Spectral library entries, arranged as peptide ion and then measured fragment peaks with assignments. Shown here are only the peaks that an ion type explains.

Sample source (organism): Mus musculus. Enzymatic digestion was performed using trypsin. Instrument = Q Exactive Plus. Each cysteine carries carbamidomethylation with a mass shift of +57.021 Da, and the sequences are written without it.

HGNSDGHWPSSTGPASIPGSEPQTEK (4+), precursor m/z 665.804
1. 195.087=8 [b2]
2. 226.117=6 [int(PQ)]
3. 353.142=7 [b7^2+]
4. 371.154=9 [int(PGSE)]
5. 377.203=7 [y3]
6. 456.208=6 [int(EPQT)]
7. 477.728=6 [y9-H2O^2+]
8. 486.734=67 [y9^2+]
9. 511.188=6 [b5]
10. 538.217=6 [b10^2+]
11. 584.302=5 [y5-H2O]
12. 602.313=46 [y5]
13. 623.251=6 [b12-H2O^2+]
14. 651.763=19 [b13-H2O^2+]
15. 660.769=31 [b13^2+]
16. 705.269=15 [b7]
17. 744.816=14 [b15^2+]
18. 779.326=36 [b16-H2O^2+]
19. 818.385=11 [y7]
20. 863.352=8 [a8]
21. 875.411=26 [y8]
22. 891.347=25 [b8]
23. 954.453=12 [y9-H2O]
24. 972.461=100 [y9]
Probability correct: 99%

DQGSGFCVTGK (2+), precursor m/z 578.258
1. 84.045=29 [immonium Q-NH3]
2. 84.081=42 [immonium K-NH3]
3. 88.040=46 [a1]
4. 120.081=30 [immonium F]
5. 129.102=79 [y1-H2O]
6. 147.112=30 [y1]
7. 186.123=25 [y2-H2O]
8. 204.134=35 [y2]
9. 216.096=37 [a2]
10. 227.065=47 [b2-NH3]
11. 244.092=74 [b2]
12. 305.181=68 [y3]
13. 564.279=34 [y5]
14. 768.369=39 [y7]
15. 855.395=28 [y8]
16. 912.422=100 [y9]
Probability correct: 99%

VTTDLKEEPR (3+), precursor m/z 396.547
1. 84.045=31 [immonium E-H2O]
2. 84.081=62 [immonium K-NH3]
3. 86.097=100 [immonium L/I]
4. 88.040=17 [immonium D]
5. 173.128=18 [a2]
6. 175.119=49 [y1]
7. 201.122=17 [b2]
8. 272.171=48 [y2]
9. 386.220=16 [y6^2+]
10. 530.255=26 [y4]
11. 658.349=21 [y5]
Probability correct: 99%

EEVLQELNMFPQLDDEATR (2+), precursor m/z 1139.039
1. 228.134=6 [int(LN)]
2. 242.149=6 [int(LQ)]
3. 259.089=15 [b2]
4. 340.152=5 [b3-H2O]
5. 358.158=6 [b3]
6. 371.190=6 [int(LQE)]
7. 476.247=9 [y4]
8. 591.271=10 [y5]
9. 728.351=7 [b6]
10. 947.434=9 [y8]
11. 1044.493=100 [y9]
12. 1191.577=41 [y10]
13. 1322.599=11 [y11]
14. 1436.638=36 [y12]
15. 1549.727=9 [y13]
16. 1678.756=8 [y14]
Probability correct: 99%